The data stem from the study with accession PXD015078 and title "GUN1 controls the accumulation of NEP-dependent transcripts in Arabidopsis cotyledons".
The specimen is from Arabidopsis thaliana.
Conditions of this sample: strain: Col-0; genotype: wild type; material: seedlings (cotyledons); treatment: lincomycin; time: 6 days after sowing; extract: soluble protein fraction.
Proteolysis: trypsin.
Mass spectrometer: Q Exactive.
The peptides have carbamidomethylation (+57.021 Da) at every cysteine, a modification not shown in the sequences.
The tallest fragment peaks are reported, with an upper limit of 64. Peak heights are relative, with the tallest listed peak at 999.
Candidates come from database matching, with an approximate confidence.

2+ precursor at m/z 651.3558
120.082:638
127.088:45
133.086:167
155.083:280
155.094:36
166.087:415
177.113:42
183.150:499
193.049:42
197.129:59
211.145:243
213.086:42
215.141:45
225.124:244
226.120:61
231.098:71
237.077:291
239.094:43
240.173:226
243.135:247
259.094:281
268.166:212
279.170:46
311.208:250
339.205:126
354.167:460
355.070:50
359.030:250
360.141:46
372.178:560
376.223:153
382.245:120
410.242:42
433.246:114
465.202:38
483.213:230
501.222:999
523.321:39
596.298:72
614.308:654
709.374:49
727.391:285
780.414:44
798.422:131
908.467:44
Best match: (fo)-LTEEILAAGPIF 80% / LT(fo)EEILAAGPIF 10%
Precursor neutral mass: 1300.697 Da
Peaks accounted for, assuming the first:
* 120.082 = imm. F
* 127.088 = internal GP-CO
* 155.083 = internal GP
* 166.087 = y1
* 183.150 = internal PI-CO
* 211.145 = internal PI
* 213.086 = internal TE-H2O
* 215.141 = a2
* 225.124 = b2-H2O
* 226.120 = internal AGP
* 231.098 = internal TE
* 243.135 = b2
* 259.094 = internal EE
* 268.166 = internal GPI
* 279.170 = y2
* 339.205 = internal AGPI
* 354.167 = b3-H2O
* 360.141 = internal TEE
* 372.178 = b3
* 376.223 = y3
* 433.246 = y4
* 483.213 = b4-H2O
* 501.222 = b4
* 596.298 = b5-H2O
* 614.308 = b5
* 709.374 = b6-H2O
* 727.391 = b6
* 780.414 = b7-H2O
* 798.422 = b7